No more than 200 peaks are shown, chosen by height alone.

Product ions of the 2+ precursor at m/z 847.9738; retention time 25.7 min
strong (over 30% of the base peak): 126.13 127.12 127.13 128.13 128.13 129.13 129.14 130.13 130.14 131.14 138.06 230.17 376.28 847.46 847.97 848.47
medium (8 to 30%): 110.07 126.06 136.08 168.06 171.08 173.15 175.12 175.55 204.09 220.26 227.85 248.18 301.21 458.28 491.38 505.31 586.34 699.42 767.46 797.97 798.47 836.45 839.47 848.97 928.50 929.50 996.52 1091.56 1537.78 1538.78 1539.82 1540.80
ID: (tmt)-K(succ)QINDYVEK(tmt)
Chance of being right: 0.90
Modifications: a TMT 6/10/11-plex tag on the N-terminus, succinylation on K1 and a TMT 6/10/11-plex tag on K9
Precursor error: +2.2 ppm
Matched intensity: 78%
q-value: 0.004
Source protein: Alpha-1-antitrypsin (SERPINA1, P01009)
Location: 179-187
Taxon: Homo sapiens
Observed mass: 1693.933 Da
Order taken from the database: N4-D5
Peak assignments: 376.28: y1, 505.31: y2, 767.46: y4, 996.52: y6, 458.28: b1, 586.34: b2, 699.42: b3, 928.50: b5, 1091.56: b6, 839.47: parent-NH3(2+), 847.97: parent(2+), 136.08: immonium Y, 230.17: whole tag, 126.13: reporter, 127.12: reporter, 127.13: reporter, 128.13: reporter, 128.13: reporter, 129.13: reporter, 129.14: reporter, 130.13: reporter, 130.14: reporter, 131.14: reporter, 848.47: parent(2+) isotope, 848.97: parent(2+) 2nd isotope, 929.50: b5 isotope

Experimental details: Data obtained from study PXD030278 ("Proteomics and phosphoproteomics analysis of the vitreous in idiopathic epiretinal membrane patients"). Sample organism: Homo sapiens. Vitreous lysed with protease and phosphatase inhibitors, acetone-precipitated, trypsin-digested, TMT-labelled, high-pH RP fractionated into 9 fractions, IMAC phosphopeptide enrichment; nanoLC-MS/MS on Orbitrap Exploris 480 with FAIMS, DDA HCD. Conditions of this sample: material: vitreous humor. Peptides were generated by digestion with trypsin. Precursors were fragmented using HCD; instrument: Orbitrap Exploris 480.